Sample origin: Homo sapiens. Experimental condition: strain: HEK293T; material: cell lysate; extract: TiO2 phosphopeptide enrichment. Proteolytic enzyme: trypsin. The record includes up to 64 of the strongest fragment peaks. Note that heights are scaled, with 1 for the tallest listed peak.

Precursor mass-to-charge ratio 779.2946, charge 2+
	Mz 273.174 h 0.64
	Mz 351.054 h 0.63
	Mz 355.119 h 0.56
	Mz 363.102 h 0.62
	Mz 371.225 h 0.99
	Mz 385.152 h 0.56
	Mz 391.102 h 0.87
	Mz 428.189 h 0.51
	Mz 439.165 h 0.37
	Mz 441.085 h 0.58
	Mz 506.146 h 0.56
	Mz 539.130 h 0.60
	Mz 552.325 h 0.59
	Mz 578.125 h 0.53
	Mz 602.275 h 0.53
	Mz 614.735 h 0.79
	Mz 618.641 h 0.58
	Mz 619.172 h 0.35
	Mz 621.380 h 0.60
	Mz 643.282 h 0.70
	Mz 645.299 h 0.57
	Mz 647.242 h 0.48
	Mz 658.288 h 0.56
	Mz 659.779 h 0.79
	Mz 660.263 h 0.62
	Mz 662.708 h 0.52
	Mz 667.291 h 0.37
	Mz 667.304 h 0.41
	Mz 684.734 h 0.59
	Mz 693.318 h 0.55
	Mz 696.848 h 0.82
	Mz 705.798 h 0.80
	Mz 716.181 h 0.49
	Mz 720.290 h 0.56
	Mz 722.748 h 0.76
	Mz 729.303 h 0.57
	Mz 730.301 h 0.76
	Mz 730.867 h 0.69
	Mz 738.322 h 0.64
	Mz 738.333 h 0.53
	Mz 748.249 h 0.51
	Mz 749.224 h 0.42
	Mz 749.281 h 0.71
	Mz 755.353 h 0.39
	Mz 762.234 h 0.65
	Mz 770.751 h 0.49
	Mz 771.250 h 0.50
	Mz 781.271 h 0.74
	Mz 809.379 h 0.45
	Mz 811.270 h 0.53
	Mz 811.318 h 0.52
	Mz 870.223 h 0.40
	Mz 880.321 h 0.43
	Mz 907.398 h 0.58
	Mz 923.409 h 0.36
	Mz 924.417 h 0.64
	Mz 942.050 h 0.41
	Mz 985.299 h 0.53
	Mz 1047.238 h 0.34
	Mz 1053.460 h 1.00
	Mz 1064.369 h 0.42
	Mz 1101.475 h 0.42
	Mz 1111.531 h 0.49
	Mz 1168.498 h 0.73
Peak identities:
  391.10 b(2)
  667.29 y(5)
  730.30 precursor-H3PO4^2
  738.33 y(6)
  749.22 b(5)
  809.38 y(7)
  923.41 y(8)
Match: Y(ph)FDENAAEDFEK, probability 90%
Formula: C66H89N14O28P
Error: +2.4 ppm
Share of listed intensity explained: 10%
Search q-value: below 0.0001
Precursor neutral mass: 1556.575 Da